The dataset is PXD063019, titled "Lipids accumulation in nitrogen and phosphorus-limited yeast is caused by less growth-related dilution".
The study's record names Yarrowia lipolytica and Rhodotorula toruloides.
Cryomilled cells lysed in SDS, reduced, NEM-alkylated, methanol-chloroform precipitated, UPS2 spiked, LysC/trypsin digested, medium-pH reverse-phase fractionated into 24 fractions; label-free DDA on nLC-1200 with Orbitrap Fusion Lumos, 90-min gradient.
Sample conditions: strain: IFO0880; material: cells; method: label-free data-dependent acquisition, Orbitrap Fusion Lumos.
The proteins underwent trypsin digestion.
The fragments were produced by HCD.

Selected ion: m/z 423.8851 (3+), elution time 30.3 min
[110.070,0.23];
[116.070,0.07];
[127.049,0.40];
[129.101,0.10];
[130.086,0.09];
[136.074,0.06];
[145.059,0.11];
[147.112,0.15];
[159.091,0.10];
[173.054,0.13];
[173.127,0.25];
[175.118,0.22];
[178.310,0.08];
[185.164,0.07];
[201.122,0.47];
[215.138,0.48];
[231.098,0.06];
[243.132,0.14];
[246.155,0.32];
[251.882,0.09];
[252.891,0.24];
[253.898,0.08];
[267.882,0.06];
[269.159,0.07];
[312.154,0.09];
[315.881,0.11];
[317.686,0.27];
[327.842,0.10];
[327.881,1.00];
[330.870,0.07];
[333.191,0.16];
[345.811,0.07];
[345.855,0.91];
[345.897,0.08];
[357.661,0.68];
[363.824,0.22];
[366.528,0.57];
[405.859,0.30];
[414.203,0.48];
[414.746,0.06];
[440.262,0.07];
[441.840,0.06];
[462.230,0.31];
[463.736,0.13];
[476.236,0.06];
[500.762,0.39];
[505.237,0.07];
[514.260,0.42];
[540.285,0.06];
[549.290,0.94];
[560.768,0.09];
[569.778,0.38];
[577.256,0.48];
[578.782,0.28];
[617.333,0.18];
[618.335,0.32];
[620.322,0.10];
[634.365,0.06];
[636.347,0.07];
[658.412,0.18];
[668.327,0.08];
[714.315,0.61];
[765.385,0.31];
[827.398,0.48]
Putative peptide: LETVLHDSEAR (confidence 99%)
Calculated monoisotopic mass: 1268.6361 Da | Share of listed intensity explained: 37% | Bonds covered: 9 of 10 | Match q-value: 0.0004 | Source protein: Cell wall surface anchor family protein (FGENESH: predicted gene_7.376, A0A0K3CI00) | Location: 672-682 | Protein's organism: Rhodotorula toruloides | Neutral mass: 1268.633 Da | Order not shown by the fragments: S8-E9
Annotated peaks: 357.661 is y6++; 714.315 is y6; 414.203 is y7++; 215.138 is a2; 827.398 is y7; 577.256 is y5; 514.260 is y9++; 569.778 is y10-H2O++; 246.155 is y2; 462.230 is y4; 578.782 is y10++; 110.070 is imm H; 175.118 is y1; 243.132 is b2; 463.736 is y8++